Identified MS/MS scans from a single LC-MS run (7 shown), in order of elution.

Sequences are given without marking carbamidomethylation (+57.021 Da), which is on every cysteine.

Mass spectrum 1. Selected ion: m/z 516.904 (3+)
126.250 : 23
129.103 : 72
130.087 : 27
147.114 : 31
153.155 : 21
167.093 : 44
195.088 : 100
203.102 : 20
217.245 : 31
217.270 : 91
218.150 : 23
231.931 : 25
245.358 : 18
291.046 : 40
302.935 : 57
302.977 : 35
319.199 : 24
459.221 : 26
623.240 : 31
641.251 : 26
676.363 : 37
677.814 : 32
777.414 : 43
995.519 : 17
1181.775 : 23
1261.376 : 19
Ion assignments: 147.114 [y1], 218.150 [y2], 319.199 [y3], 676.363 [y6], 777.414 [y7], 677.814 [y12(2+)], 195.088 [b2], 641.251 [b6], 129.103 [y1-H2O], 130.087 [y1-NH3], 623.240 [b6-H2O], 167.093 [a2], 459.221 [int TNDK]
Peptide call: GHTEESMTNDKTAK (near certain)
Mods: none; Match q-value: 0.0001; Protein match: Proliferation marker protein Ki-67 (MKI67, P46013); Organism: Homo sapiens; Measured neutral mass: 1547.690 Da

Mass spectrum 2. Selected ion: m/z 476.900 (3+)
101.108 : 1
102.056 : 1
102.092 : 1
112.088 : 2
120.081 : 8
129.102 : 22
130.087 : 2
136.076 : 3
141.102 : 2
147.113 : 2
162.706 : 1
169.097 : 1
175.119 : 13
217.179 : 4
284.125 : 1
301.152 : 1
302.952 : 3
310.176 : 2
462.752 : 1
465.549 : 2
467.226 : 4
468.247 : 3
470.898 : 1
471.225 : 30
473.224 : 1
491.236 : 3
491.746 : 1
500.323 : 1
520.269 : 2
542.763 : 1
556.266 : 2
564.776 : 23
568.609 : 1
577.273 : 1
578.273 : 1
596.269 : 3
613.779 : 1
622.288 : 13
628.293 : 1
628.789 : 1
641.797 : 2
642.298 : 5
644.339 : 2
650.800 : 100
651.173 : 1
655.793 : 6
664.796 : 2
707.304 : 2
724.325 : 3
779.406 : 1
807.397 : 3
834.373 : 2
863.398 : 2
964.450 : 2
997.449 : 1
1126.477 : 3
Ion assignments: 175.119 [y1], 467.226 [y3], 596.269 [y4], 724.325 [y5], 491.236 [y7(2+)], 564.776 [y8(2+)], 622.288 [y9(2+)], 650.800 [y10(2+)], 301.152 [b3], 707.304 [y5-NH3], 863.398 [y6-NH3], 964.450 [y7-NH3], 556.266 [y8-NH3(2+)], 613.779 [y9-NH3(2+)], 641.797 [y10-H2O(2+)], 169.097 [b2-NH3], 284.125 [b3-NH3], 473.224 [b8-NH3(2+)], 101.108 [a1], 470.898 [precursor-H2O(3+)], 471.225 [precursor-NH3(3+)], 577.273 [int RQEY], 102.056 [imm E], 112.088 [imm R-NH3], 120.081 [imm F], 136.076 [imm Y]
Peptide call: KGDFTRQEYER (near certain)
Mods: none; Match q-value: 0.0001; Protein match: Calmodulin-regulated spectrin-associated protein 3 (CAMSAP3, Q9P1Y5); Organism: Homo sapiens; Measured neutral mass: 1427.678 Da

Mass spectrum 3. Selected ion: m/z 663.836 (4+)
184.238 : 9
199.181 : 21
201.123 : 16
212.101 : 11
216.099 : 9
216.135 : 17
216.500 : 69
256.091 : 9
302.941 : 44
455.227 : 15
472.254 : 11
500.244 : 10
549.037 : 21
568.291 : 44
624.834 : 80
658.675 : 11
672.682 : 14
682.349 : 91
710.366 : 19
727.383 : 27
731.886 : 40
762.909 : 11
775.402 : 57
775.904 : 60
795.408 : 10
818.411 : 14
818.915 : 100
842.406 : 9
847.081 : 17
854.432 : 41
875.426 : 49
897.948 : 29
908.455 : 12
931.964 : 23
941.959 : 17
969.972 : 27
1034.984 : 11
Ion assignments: 568.291 [y9(2+)], 624.834 [y10(2+)], 682.349 [y11(2+)], 731.886 [y12(2+)], 775.402 [y13(2+)], 818.915 [y14(2+)], 854.432 [y15(2+)], 897.948 [y16(2+)], 969.972 [y18(2+)], 847.081 [y23(3+)], 201.123 [b2], 500.244 [b10-NH3(2+)], 216.135 [int SK], 472.254 [int SKQQ], 775.904 [y13(2+)+i]
Peptide call: ISKQQEGSSASSVDLGQMFINNRR (very likely)
Mods: none; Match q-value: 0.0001; Protein match: MAX gene-associated protein (MGA, Q8IWI9); Organism: Homo sapiens; Measured neutral mass: 2651.315 Da

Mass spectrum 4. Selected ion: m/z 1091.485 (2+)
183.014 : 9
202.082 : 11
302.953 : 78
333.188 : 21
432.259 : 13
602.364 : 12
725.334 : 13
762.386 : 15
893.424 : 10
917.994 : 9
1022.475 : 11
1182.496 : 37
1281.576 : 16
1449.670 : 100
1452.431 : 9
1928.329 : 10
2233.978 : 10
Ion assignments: 333.188 [y3], 432.259 [y4], 602.364 [y6], 762.386 [y7], 893.424 [y8], 1022.475 [y9], 1182.496 [y10], 1281.576 [y11], 1449.670 [y13], 725.334 [y13(2+)], 202.082 [int GSG]
Peptide call: SLDGSGSEPAVCEMCGIVGTR (very likely)
Mods: only the fixed ones; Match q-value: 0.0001; Protein match: Lethal(3)malignant brain tumor-like protein 2 (L3MBTL2, Q969R5); Organism: Homo sapiens; Measured neutral mass: 2180.955 Da

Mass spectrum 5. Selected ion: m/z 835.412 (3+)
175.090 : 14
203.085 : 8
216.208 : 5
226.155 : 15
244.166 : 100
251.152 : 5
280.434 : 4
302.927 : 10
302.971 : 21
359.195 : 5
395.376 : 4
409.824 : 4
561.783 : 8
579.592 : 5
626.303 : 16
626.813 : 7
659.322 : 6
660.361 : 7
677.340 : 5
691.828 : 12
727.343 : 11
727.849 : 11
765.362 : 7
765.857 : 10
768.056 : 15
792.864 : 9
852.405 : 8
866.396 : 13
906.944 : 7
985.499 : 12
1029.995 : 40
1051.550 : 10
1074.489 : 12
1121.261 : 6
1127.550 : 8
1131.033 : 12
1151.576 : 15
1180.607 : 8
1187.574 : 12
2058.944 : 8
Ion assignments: 244.166 [y2], 359.195 [y3], 660.361 [y6], 1051.550 [y9], 1151.576 [y20(2+)], 768.056 [y20(3+)], 203.085 [b2], 1074.489 [b10], 1187.574 [b11], 727.343 [b13(2+)], 792.864 [b14(2+)], 866.396 [b15(2+)], 1131.033 [b20(2+)], 226.155 [y2-H2O], 175.090 [a2], 251.152 [int IH], 727.849 [b13(2+)+i]
Peptide call: MAPSAEERTTIHEMFLSTLDPK (very likely)
Mods: none; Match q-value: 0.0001; Protein match: Acyl-coenzyme A thioesterase 9, mitochondrial (ACOT9, Q9Y305); Organism: Homo sapiens; Measured neutral mass: 2503.214 Da

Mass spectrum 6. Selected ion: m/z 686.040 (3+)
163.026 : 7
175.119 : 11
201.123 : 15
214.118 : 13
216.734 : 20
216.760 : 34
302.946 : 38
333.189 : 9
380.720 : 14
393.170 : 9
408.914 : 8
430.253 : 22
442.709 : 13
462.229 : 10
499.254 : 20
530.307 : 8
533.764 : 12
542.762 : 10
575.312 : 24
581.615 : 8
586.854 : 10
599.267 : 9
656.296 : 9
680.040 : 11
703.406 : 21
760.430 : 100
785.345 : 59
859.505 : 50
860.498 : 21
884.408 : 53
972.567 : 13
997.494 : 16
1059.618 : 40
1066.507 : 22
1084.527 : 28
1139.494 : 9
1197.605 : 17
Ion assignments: 175.119 [y1], 333.189 [y3], 462.229 [y4], 575.312 [y5], 703.406 [y6], 760.430 [y7], 380.720 [y7(2+)], 859.505 [y8], 430.253 [y8(2+)], 972.567 [y9], 1059.618 [y10], 530.307 [y10(2+)], 586.854 [y11(2+)], 599.267 [b5], 656.296 [b6], 785.345 [b7], 393.170 [b7(2+)], 884.408 [b8], 442.709 [b8(2+)], 997.494 [b9], 499.254 [b9(2+)], 1084.527 [b10], 542.762 [b10(2+)], 1197.605 [b11], 1066.507 [b10-H2O], 533.764 [b10-H2O(2+)], 680.040 [precursor-H2O(3+)], 201.123 [int LS]
Peptide call: RDEPTGEVLSLVGKLEGTR (near certain)
Mods: none; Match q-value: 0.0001; Protein match: U5 small nuclear ribonucleoprotein 200 kDa helicase (SNRNP200, O75643); Organism: Homo sapiens; Measured neutral mass: 2055.098 Da

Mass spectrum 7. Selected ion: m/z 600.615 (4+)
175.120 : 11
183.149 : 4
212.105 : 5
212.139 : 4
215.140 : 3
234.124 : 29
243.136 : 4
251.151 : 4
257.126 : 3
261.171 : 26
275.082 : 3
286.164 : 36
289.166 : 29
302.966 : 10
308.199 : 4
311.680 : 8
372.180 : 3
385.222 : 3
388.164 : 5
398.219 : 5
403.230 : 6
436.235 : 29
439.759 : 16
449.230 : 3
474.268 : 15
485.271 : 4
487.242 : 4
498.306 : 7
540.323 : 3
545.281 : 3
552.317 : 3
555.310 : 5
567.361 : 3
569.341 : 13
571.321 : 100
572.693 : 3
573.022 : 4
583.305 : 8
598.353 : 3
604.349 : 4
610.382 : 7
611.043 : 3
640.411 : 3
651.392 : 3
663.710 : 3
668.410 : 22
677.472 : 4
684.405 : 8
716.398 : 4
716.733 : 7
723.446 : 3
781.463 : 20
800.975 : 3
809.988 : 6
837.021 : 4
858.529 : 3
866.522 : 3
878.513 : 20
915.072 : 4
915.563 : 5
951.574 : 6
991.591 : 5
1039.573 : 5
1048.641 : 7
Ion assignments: 175.120 [y1], 403.230 [y3], 474.268 [y4], 571.321 [y5], 286.164 [y5(2+)], 684.405 [y6], 781.463 [y7], 878.513 [y8], 439.759 [y8(2+)], 991.591 [y9], 540.323 [y14(3+)], 866.522 [y15(2+)], 611.043 [y16(3+)], 951.574 [y17(2+)], 385.222 [b4], 498.306 [b5], 569.341 [b6], 668.410 [b7], 1039.573 [b10], 809.988 [b15(2+)], 858.529 [b16(2+)], 572.693 [b16(3+)], 915.072 [b17(2+)], 610.382 [b17(3+)], 1048.641 [b20(2+)], 800.975 [y14-H2O(2+)], 552.317 [b6-NH3], 651.392 [b7-NH3], 640.411 [a7], 215.140 [int LE-CO], 243.136 [int LE], 257.126 [int NAA], 308.199 [int LPP], 372.180 [int LEE], 573.022 [b16(3+)+i]
Peptide call: KNAAIAVLEELKKLPPLPAVER (near certain)
Mods: none; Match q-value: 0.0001; Protein match: Double-stranded RNA-binding protein Staufen homolog 1 (STAU1, O95793); Organism: Homo sapiens; Measured neutral mass: 2398.431 Da

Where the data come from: The sample was sourced from Homo sapiens. Affinity purification–mass spectrometry to identify interaction partners of the histone acetyltransferase KAT6A. FLAG-HA-tagged wild-type KAT6A, a winged helix WH1 KQ-AA DNA-binding mutant and a FLAG-HA-GFP control were stably expressed in HEK293 cells and immunoprecipitated, in biological triplicates. Sample conditions: strain: HEK293; material: cells; extract: FLAG immunoprecipitation. The digestion used trypsin. Instrument: Q Exactive HF, HCD.